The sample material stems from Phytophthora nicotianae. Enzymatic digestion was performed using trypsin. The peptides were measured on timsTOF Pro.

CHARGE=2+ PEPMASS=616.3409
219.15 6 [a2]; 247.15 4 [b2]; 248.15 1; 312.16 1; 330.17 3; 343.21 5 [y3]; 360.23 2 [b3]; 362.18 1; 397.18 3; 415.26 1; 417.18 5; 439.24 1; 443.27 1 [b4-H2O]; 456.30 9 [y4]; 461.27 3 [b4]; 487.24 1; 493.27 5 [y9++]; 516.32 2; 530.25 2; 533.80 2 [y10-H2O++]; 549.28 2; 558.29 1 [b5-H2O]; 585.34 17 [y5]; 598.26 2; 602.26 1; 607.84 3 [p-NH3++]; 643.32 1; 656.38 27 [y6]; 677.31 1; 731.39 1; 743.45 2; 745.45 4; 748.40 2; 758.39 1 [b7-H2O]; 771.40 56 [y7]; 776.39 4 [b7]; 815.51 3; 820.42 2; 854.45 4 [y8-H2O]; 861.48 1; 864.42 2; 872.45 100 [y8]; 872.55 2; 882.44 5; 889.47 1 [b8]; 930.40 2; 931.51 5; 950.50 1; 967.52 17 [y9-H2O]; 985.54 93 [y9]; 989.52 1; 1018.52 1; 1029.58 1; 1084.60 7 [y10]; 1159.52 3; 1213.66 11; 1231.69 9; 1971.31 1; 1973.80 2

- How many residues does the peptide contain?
  It has 11 residues.

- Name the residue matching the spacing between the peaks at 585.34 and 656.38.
  The separation is 71.04, consistent with alanine (A) at residue mass 71.04.

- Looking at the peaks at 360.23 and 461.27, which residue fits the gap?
  The interval measures 101.04 and matches threonine (T), residue mass 101.05.

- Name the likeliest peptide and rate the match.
  FVLTDAELPAR
How sure: near certain, 99%

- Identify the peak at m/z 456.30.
  m/z 456.30 is assigned as y4, that is, the last 4 residues (LPAR), charge 1+.

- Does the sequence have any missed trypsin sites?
  Zero missed sites.